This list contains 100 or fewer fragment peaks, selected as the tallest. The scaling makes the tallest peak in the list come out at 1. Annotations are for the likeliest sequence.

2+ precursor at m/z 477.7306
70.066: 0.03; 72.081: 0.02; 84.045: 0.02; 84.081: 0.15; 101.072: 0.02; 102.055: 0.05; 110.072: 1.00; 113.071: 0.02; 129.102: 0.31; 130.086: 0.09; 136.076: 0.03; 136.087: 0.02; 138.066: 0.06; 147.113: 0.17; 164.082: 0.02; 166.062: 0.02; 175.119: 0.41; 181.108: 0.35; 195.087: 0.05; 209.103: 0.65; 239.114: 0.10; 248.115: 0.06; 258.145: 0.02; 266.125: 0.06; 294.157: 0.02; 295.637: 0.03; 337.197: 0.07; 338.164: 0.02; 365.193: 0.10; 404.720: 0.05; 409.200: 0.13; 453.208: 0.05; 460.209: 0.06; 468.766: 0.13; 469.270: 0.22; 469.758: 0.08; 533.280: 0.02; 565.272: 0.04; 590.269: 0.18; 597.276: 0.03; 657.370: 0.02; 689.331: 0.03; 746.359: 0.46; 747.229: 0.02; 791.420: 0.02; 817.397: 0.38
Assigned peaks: 72.081 (imm. V), 110.072 (imm. H), 136.076 (imm. Y), 175.119 (y1), 181.108 (a2), 209.103 (b2), 248.115 (b3-H2O), 266.125 (b3), 294.157 (internal GVH), 295.637 (y4(2+)), 337.197 (a4), 365.193 (b4), 409.200 (y7(2+)), 453.208 (y3), 590.269 (y4), 689.331 (y5), 746.359 (y6), 817.397 (y7)
Proposed sequence: HAGVHYDR (99%)
Calculated mass: 953.4468 Da; Error: -0.1 ppm; Explained intensity: 68%; Bond coverage: 6 of 7; Taxon: Nasonia vitripennis; Measured neutral mass: 953.447 Da; Residues whose order the peaks leave open: Y6-D7

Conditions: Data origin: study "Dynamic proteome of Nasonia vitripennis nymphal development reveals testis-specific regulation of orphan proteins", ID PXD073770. Source species: Nasonia vitripennis. Proteolysis was carried out with trypsin. Acquisition was done on Q Exactive HF.